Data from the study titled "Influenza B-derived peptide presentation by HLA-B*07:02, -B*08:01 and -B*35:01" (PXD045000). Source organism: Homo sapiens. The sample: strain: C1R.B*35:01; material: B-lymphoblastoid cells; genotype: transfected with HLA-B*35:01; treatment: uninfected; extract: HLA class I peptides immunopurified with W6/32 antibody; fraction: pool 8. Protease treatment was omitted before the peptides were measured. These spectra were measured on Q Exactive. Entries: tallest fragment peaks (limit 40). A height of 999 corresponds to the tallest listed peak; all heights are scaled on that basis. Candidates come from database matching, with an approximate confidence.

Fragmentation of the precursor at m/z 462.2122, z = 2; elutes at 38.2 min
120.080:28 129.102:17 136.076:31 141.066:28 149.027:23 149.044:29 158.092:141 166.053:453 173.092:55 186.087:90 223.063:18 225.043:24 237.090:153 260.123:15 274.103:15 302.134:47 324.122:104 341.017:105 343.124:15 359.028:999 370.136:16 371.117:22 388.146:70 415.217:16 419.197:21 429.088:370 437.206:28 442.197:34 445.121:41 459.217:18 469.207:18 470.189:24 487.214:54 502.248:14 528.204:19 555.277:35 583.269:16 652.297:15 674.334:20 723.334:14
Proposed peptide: NASDVLSAM(ox)
Estimated probability: 99%
PTMs: oxidation on M9
Chemical formula: C36H62N10O16S
Theoretical neutral mass: 922.4066 Da
Mass error: +3.5 ppm
Intensity explained: 43%
Cleavages seen: 6 of 8
Protein: DNA polymerase epsilon subunit 3 (POLE3, Q9NRF9)
Species: Homo sapiens
Precursor neutral mass: 922.410 Da
Order taken from the database: N1-A2, S3-D4
Assigned peaks:
a2 158.092
y1 166.053
y2-CH4SO 173.092
b2 186.087
y2 237.090
y3-CH4SO 260.123
internal ASD 274.103
internal SDV 302.134
y3 324.122
b4-H2O 370.136
b4-NH3 371.117
b4 388.146
internal SDVL 415.217
y4-H2O 419.197
y4 437.206
a5 459.217
b5-H2O 469.207
b5-NH3 470.189
b5 487.214
b6-NH3 583.269
y7-CH4SO 674.334